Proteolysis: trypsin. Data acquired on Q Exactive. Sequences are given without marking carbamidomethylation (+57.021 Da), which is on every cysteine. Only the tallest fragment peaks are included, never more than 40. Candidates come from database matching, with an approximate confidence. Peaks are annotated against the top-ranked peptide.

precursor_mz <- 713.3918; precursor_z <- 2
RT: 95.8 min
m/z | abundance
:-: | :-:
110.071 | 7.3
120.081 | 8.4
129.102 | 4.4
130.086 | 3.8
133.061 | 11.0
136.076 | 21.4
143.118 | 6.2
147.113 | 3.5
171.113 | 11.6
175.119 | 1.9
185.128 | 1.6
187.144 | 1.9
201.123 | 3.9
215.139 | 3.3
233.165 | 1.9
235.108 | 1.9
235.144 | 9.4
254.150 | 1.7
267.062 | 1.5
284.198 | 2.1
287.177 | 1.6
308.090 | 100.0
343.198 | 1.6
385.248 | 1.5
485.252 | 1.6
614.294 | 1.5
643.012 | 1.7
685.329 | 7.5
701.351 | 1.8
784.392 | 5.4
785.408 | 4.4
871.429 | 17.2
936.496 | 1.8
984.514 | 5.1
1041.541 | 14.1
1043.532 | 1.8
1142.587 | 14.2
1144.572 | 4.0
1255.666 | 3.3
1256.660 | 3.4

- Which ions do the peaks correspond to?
  175.119,y(1) +R
485.252,y(3) +YF
614.294,y(4) +E
685.329,y(5) +A
784.392,y(6) +V
871.429,y(7) +S
984.514,y(8) +L
1041.541,y(9) +G
1142.587,y(10) +T
1255.666,y(11) +L
171.113,b(2) +VA
284.198,b(3) +L
385.248,b(4) +T
143.118,a(2)
185.128,internal-AL
187.144,internal-LT-CO
201.123,internal-LS
215.139,internal-LT
343.198,internal-ALTG
120.081,imm F
136.076,imm Y
1256.660,y(11)+i

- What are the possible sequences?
  VALTGLSVAEYFR
Certainty: secure, 99%

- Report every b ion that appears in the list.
  b2, b3 and b4.

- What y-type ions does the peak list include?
  y1, y3, y4, y5, y6, y7, y8, y9, y10 and y11.

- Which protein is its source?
  ATP synthase subunit beta (IscW_ISCW012509, B7QE46, Ixodes scapularis), residues 317 to 329.